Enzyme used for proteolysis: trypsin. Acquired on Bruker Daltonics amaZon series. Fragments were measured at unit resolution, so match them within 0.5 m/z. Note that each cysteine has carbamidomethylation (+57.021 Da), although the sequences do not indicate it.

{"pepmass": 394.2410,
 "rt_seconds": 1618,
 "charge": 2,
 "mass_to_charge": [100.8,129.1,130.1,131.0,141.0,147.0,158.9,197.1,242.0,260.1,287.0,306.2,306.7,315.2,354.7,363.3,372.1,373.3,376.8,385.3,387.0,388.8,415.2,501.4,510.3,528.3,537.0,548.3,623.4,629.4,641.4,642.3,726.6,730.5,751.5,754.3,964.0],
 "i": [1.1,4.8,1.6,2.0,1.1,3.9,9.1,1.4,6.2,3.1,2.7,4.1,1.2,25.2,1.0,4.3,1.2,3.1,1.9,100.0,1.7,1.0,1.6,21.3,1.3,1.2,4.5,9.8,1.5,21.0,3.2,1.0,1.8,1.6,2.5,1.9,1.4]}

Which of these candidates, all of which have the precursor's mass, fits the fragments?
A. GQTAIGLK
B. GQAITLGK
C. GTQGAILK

Answer: C
How many b and y ions match? 7 for A, 3 for B and 12 for C.

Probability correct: 98%
Labelled peaks:
| m/z | ion |
|---|---|
| 129.1 | y1-H2O |
| 131.0 | a2 |
| 147.0 | y1 |
| 158.9 | b2 |
| 260.1 | y2 |
| 287.0 | b3 |
| 315.2 | y6²⁺ |
| 373.3 | y3 |
| 385.3 | parent-H2O²⁺ |
| 501.4 | y5 |
| 629.4 | y6 |
| 641.4 | b7 |
| 642.3 | b7+i |